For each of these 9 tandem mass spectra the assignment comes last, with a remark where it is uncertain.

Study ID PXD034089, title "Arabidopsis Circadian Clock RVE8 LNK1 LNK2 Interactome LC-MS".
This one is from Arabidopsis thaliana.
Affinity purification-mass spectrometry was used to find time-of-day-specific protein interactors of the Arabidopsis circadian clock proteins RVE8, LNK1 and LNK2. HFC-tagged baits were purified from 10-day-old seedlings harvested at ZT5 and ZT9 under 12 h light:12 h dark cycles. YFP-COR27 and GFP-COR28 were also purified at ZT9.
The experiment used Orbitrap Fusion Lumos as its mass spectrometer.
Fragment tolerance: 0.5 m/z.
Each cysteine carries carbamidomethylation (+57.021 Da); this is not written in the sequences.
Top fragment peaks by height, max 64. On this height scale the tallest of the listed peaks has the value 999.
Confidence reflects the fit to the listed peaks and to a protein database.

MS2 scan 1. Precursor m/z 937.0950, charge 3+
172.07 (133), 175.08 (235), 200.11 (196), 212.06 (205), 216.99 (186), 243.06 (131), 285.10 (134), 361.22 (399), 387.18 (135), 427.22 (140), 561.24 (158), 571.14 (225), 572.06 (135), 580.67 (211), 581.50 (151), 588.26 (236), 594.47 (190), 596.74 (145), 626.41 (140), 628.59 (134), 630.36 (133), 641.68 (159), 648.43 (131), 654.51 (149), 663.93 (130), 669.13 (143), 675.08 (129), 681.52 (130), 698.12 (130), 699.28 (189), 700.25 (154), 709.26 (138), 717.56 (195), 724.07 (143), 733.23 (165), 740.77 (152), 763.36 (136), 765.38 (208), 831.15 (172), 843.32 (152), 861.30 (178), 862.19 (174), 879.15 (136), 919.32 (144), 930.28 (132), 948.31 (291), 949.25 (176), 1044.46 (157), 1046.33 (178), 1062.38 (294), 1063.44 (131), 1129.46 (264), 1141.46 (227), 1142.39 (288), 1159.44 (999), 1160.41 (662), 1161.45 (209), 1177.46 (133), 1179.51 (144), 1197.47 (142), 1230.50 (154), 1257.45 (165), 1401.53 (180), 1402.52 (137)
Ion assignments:
175.08,y1 +R
361.22,y3 +GE
561.24,y5 +TV
648.43,y6 +S
1046.33,y10
1160.41,y11 +N
1257.45,y12 +P
1177.46,y24 2+
200.11,b2 +AQ
1197.47,b12
861.30,y9-H3PO4
948.31,y10-H3PO4
1062.38,y11-H3PO4
1142.39,y11-H2O
1159.44,y12-H3PO4
1230.50,y13-H3PO4
1179.51,b12-H2O
172.07,a2
949.25,y10-H3PO4 iso1
1063.44,y11-H3PO4 iso1
1161.45,y11 iso1
Top hit: AQKEEGPADSLALGNAPNSGSS(ph)STVGER (45%) / AQKEEGPADSLALGNAPNSGSSS(ph)TVGER (20%) / AQKEEGPADSLALGNAPNSGS(ph)SSTVGER (15%) / AQKEEGPADSLALGNAPNS(ph)GSSSTVGER (10%)
Localization is not certain.

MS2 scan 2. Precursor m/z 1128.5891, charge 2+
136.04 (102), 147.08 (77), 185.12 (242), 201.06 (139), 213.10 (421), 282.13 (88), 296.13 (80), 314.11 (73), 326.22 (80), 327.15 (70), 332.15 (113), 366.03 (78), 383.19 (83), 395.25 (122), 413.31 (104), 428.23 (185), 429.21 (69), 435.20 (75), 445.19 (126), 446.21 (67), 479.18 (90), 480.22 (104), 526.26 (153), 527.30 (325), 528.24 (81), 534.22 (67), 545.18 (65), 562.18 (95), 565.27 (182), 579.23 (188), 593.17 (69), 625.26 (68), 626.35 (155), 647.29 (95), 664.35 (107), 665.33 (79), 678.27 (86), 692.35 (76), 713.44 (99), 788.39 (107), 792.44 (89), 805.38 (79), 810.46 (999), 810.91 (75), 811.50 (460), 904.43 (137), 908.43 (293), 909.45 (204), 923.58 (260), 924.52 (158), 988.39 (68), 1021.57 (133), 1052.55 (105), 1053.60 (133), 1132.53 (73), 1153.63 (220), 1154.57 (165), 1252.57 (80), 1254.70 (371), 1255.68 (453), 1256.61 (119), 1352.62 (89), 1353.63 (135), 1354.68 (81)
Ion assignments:
147.08,y1 +K
526.26,y4 +S(ph)LV
625.26,y5 +V
908.43,y8 +PSV
1021.57,y9 +L
1352.62,y12 +TTE
213.10,b2 +VL
326.22,b3 +L
413.31,b4 +S
805.38,b7 +YDN
904.43,b8 +V
428.23,y4-H3PO4
527.30,y5-H3PO4
713.44,y7-H3PO4
810.46,y8-H3PO4
923.58,y9-H3PO4
1052.55,y10-H3PO4
1132.53,y10-H2O
1153.63,y11-H3PO4
1254.70,y12-H3PO4
1353.63,y13-H3PO4
395.25,b4-H2O
788.39,b7-NH3
988.39,b9-NH3
185.12,a2
626.35,y6-H3PO4 or y11 2+
136.04,Imm-Y
429.21,y4-H3PO4 iso1
528.24,y5-H3PO4 iso1
909.45,y8 iso1
924.52,y9-H3PO4 iso1
1154.57,y11-H3PO4 iso1
1354.68,y13-H3PO4 iso1
Top hit: VLLSYDNVTTELPSVVS(ph)LVK (95%)
Theoretical neutral mass: 2255.1702 Da
Precursor mass error: -2.9 ppm
Share of listed intensity explained: 62%

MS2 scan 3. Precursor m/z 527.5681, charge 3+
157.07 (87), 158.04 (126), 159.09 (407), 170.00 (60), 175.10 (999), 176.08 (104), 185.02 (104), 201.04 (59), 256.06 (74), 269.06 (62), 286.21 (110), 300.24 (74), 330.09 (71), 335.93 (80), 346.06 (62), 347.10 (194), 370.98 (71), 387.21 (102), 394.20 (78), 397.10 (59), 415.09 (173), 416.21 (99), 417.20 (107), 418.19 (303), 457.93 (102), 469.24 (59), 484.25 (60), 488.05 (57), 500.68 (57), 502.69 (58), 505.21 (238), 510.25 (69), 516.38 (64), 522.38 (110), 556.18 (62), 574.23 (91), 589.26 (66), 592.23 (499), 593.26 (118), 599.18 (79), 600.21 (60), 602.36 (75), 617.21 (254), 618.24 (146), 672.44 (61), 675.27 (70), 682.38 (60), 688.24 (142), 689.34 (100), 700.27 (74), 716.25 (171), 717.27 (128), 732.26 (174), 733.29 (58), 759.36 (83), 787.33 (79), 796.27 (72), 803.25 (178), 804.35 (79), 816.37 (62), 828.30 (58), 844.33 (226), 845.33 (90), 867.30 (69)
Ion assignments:
175.10,y1 +R
418.19,y3 +RS
505.21,y4 +S
592.23,y5 +S
347.10,y6 2+ +T
158.04,y1-NH3
574.23,y5-H2O
675.27,y6-H2O
157.07,y1-H2O or b3-H3PO4 2+
159.09,Imm-W
593.26,y5 iso1
Top hit: GWS(ph)SYGVATSSRSR (30%) / GWSSYGVATSSRS(ph)R (15%) / GWSS(ph)YGVATSSRSR (15%) / GWSSY(ph)GVATSSRSR (10%)
Localization is not certain.

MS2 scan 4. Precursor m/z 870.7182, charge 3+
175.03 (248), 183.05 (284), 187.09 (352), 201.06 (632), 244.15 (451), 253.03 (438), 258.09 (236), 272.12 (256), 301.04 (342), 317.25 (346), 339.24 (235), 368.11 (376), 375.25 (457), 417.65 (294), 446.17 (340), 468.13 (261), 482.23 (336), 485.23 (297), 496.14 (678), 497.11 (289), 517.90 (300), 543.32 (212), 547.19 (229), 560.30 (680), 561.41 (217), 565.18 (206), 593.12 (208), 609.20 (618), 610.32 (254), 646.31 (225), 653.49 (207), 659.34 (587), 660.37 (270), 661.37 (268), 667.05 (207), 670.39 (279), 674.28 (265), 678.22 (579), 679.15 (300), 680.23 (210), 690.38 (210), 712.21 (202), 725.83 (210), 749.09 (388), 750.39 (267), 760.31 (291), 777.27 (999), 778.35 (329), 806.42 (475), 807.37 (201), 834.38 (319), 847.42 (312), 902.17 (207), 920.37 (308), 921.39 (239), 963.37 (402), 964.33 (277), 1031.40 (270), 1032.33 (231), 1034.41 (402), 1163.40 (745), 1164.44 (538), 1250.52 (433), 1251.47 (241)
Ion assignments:
317.25,y3 +GIK
446.17,y4 +E
560.30,y5 +N
659.34,y6 +V
806.42,y7 +F
920.37,y8 +N
1163.40,y10 +DQ
1250.52,y11 +S
253.03,b2 +DH
368.11,b3 +D
496.14,b4 +Q
609.20,b5 +I
543.32,y5-NH3
1031.40,y9-NH3
678.22,b6-H3PO4
777.27,b7-H3PO4
834.38,b8-H3PO4
417.65,b8-H3PO4 2+
963.37,b9-H3PO4
482.23,b9-H3PO4 2+
517.90,b10-H3PO4 2+
468.13,a4
1034.41,b10-H3PO4 or b19-H3PO4 2+
497.11,b4 iso1
561.41,y5 iso1
610.32,b5 iso1
660.37,y6 iso1
679.15,b6-H3PO4 iso1
778.35,b7-H3PO4 iso1
807.37,y7 iso1
964.33,b9-H3PO4 iso1
1164.44,y10 iso1
1251.47,y11 iso1
Top hit: DHDQIS(ph)VGEAEVSDQNFVNEGIK (99%)
Theoretical neutral mass: 2609.1283 Da
Precursor mass error: +1.7 ppm
Share of listed intensity explained: 61%

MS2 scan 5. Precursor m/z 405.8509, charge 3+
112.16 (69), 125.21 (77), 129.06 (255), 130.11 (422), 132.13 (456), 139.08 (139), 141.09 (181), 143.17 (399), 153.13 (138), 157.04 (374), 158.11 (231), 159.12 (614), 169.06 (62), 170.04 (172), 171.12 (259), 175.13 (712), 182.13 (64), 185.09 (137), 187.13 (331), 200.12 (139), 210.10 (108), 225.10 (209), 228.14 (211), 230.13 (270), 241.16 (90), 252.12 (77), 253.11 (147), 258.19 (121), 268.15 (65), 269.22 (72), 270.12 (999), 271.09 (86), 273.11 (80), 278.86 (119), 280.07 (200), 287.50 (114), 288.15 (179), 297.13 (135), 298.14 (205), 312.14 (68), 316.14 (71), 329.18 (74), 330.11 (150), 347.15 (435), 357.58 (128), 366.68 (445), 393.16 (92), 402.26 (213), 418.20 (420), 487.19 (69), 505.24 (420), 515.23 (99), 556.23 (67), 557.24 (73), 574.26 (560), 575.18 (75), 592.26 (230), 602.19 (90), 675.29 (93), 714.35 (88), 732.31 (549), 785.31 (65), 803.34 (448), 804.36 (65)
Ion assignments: no assignments
Top hit: unidentified

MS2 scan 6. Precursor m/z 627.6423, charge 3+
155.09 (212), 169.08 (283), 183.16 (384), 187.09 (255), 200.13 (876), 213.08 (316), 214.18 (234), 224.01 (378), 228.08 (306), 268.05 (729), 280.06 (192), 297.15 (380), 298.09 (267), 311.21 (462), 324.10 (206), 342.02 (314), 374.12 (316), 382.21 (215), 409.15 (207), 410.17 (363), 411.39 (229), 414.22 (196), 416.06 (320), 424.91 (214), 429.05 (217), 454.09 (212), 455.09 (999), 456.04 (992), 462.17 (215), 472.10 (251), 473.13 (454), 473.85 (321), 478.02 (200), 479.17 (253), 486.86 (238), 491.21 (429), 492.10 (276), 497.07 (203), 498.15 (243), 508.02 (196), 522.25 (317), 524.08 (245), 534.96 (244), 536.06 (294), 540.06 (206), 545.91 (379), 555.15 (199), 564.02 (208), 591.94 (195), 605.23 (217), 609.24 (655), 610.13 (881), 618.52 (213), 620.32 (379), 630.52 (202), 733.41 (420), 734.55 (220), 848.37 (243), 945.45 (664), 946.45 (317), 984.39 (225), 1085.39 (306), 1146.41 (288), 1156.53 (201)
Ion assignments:
491.21,y4
620.32,y5 +E
733.41,y6 +L
848.37,y7 +D
424.91,y7 2+
945.45,y8 +P
473.13,y8 2+
1146.41,y10 +SN
630.52,y11 2+ +L
228.08,b2 +NL
409.15,b3 +T(ph)
410.17,b4-H3PO4
605.23,b5-NH3
200.13,a2
734.55,y6 iso1
946.45,y8 iso1
Top hit: NLT(ph)VNLSNPDLESTRK (95%)
Theoretical neutral mass: 1879.9041 Da
Precursor mass error: +0.5 ppm
Share of listed intensity explained: 27%

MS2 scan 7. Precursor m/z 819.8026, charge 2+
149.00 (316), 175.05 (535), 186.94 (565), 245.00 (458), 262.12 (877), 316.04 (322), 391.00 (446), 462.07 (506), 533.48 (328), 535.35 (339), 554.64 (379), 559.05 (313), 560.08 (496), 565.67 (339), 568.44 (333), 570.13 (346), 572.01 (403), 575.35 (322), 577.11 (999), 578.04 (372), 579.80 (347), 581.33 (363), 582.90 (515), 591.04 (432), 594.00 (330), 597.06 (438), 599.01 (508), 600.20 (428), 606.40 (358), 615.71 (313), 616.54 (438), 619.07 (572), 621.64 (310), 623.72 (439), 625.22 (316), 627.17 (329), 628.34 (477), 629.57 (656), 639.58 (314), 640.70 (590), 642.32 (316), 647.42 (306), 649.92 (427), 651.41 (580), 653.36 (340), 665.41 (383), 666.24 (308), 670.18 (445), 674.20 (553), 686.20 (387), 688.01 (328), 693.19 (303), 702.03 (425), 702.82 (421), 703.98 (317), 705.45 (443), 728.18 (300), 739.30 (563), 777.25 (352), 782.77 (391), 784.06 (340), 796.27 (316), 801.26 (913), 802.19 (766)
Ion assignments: no assignments
Top hit: not identified

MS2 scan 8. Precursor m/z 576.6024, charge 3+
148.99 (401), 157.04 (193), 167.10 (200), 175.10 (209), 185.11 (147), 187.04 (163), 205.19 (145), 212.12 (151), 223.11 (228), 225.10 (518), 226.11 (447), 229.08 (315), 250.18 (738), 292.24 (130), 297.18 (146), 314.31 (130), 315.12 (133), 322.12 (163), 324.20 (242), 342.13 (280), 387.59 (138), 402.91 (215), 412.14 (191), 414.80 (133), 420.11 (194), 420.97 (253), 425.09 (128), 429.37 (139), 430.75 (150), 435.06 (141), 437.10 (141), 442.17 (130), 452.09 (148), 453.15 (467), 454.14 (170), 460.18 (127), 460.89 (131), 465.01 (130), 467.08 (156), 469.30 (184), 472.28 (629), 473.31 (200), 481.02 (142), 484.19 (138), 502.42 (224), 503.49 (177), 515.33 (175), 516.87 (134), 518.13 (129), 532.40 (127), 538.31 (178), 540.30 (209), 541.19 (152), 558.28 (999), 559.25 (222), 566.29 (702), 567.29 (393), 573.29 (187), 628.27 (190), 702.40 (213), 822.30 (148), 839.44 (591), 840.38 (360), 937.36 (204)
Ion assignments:
175.10,y1 +R
472.28,y4 +PSL
420.97,y7 2+ +NSS(ph)
937.36,y8 +P
469.30,y8 2+
225.10,b2 +SH
322.12,b3 +P
453.15,b4 +M
566.29,b5 +I
839.44,y8-H3PO4
538.31,a5
628.27,b12-H3PO4 2+ or y6-H3PO4
454.14,b4 iso1
473.31,y4 iso1
Top hit: SHPMIPQPNSS(ph)PSLR (60%) / SHPMIPQPNS(ph)SPSLR (35%)
Localization is not certain.

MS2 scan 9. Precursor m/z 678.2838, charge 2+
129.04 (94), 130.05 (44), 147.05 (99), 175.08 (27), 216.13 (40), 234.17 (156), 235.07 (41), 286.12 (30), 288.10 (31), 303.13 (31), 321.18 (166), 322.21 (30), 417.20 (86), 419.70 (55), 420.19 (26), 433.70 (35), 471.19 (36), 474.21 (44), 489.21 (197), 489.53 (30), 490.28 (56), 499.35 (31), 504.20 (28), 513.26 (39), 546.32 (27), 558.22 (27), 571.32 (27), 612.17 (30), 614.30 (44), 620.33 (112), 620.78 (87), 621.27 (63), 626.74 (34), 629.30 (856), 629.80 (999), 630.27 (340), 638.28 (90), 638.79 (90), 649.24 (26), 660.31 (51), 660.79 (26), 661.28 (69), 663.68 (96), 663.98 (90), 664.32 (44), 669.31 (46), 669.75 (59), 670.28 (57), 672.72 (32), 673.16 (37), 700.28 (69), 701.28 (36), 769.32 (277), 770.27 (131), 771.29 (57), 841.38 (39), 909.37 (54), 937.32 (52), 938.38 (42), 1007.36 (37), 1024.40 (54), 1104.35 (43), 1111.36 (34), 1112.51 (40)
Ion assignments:
147.05,y1 +K
234.17,y2 +S
321.18,y3 +S
489.21,y5 +PA
288.10,b2 +RM
417.20,b3 +E
474.21,b4 +G
571.32,b5 +P
700.28,b6 +E
216.13,y2-H2O
303.13,y3-H2O
471.19,y5-H2O
558.22,y6-H3PO4
638.28,y6-H2O
841.38,y9-H3PO4
769.32,b7-H3PO4
937.32,b9-H3PO4
1024.40,b10-H3PO4
1104.35,b10-H2O
1111.36,b11-H3PO4
1007.36,a9
129.04,y1-H2O or a1
629.30,p-H3PO4 2+
669.31,p-H2O 2+
701.28,b6 iso1
770.27,b7-H3PO4 iso1
Top hit: RMEGPES(ph)PASSK (99%)
Theoretical neutral mass: 1354.5588 Da
Precursor mass error: -4.3 ppm
Share of listed intensity explained: 48%